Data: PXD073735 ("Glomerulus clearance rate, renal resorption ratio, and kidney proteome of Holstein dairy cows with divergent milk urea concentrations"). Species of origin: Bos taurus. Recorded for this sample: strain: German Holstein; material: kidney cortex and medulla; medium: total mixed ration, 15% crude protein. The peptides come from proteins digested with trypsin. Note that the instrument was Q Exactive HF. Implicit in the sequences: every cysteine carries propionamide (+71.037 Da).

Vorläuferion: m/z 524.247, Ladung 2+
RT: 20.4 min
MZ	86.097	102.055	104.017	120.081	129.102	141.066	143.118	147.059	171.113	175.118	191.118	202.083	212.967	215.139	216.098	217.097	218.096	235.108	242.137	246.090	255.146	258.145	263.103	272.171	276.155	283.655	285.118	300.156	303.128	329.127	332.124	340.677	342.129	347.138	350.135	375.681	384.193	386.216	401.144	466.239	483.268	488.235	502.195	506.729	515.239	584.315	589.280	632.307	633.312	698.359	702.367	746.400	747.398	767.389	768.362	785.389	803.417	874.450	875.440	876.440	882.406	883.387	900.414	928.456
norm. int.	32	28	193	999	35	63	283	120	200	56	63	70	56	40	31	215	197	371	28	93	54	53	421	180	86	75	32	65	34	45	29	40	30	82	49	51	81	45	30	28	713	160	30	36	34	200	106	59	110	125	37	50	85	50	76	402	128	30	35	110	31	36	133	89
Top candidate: FDSNTPNPR 0.99
Share of listed intensity explained: 58%; Bonds covered: 8 of 8; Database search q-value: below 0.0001; Neutral mass: 1046.479 Da
Fragment matches:
y1: 175.118
y2: 272.171
y3: 386.216
y4: 483.268
y4^2: 242.137
y5: 584.315
y6: 698.359
y7: 785.389
y8: 900.414
b2: 263.103
b3: 350.135
y2-NH3: 255.146
y4-NH3: 466.239
y5-H2O^2: 283.655
y6-H2O^2: 340.677
y7-NH3: 768.362
y7-H2O^2: 384.193
y8-H2O: 882.406
y8-NH3: 883.387
b3-H2O: 332.124
a2: 235.108
precursor-H2O^2: 515.239
int SN: 202.083
int NT: 216.098
int SNT-H2O: 285.118
int SNT: 303.128
Imm-F: 120.081